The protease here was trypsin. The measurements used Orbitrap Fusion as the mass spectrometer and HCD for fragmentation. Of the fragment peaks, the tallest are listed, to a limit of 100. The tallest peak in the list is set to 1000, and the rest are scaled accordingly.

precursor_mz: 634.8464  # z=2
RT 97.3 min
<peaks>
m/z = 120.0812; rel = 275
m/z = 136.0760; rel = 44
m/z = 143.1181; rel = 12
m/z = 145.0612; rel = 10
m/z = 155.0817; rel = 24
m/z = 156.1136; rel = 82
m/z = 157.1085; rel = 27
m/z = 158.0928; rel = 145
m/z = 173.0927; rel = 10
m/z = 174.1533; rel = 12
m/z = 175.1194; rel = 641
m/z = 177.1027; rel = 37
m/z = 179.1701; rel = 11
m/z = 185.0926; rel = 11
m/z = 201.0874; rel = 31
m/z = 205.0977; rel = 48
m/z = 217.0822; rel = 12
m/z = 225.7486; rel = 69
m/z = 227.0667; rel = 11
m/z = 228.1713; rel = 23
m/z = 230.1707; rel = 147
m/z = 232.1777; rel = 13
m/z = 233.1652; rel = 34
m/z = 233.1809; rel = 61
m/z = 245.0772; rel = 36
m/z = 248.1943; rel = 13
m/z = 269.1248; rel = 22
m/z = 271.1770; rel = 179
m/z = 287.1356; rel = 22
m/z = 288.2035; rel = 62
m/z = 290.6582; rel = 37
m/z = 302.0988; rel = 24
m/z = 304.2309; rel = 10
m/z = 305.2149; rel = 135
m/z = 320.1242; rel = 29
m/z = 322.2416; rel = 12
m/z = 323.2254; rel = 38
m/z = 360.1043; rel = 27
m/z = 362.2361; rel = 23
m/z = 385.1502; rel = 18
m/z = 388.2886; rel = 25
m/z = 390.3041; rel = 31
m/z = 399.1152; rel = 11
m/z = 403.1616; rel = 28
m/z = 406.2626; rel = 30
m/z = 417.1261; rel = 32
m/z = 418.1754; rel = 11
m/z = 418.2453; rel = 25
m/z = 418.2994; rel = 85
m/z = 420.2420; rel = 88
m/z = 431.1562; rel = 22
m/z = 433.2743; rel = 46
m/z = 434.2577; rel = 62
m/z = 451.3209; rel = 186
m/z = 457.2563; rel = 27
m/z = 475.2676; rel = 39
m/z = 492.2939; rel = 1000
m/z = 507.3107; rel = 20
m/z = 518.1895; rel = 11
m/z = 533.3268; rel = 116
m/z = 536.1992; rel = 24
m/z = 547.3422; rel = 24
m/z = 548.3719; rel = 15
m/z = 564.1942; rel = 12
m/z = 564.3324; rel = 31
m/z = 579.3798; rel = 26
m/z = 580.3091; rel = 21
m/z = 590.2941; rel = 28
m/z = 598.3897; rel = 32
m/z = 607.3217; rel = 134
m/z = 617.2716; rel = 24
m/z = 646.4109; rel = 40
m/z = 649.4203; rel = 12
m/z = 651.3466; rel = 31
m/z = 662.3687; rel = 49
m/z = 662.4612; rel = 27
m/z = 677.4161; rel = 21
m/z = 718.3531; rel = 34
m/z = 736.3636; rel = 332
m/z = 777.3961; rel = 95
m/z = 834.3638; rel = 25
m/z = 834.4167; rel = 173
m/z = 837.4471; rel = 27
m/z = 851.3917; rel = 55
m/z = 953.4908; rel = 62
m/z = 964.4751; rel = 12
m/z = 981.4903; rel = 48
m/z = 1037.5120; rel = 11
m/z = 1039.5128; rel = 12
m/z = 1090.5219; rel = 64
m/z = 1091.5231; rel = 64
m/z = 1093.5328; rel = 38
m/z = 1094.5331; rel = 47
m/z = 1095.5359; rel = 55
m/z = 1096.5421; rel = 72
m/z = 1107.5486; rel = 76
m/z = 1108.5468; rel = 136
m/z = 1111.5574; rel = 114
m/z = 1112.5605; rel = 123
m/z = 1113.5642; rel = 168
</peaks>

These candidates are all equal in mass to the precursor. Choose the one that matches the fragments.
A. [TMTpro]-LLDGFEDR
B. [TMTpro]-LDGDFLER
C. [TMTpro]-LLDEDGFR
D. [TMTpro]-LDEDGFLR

The answer is D.

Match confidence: almost certain, 99%
Peak annotations: 120.0812 [F immonium], 157.1085 [y1-H2O], 158.0928 [y1-NH3], 175.1194 [y1], 177.1027 [GF-CO internal], 205.0977 [GF internal], 217.0822 [DE-CO internal], 227.0667 [DE-H2O internal], 245.0772 [DE internal], 271.1770 [y2-NH3], 288.2035 [y2], 302.0988 [EDG internal], 305.2149 [whole tag], 320.1242 [DGF internal], 360.1043 [DED internal], 390.3041 [a1], 417.1261 [DEDG internal], 418.2453 [y3-NH3], 418.2994 [b1], 475.2676 [y4-NH3], 492.2939 [y4], 533.3268 [b2], 590.2941 [y5-NH3], 607.3217 [y5], 662.3687 [b3], 718.3531 [y6-H2O], 736.3636 [y6], 777.3961 [b4], 834.3638 [y7-NH3], 834.4167 [b5], 851.3917 [y7], 953.4908 [a6], 981.4903 [b6]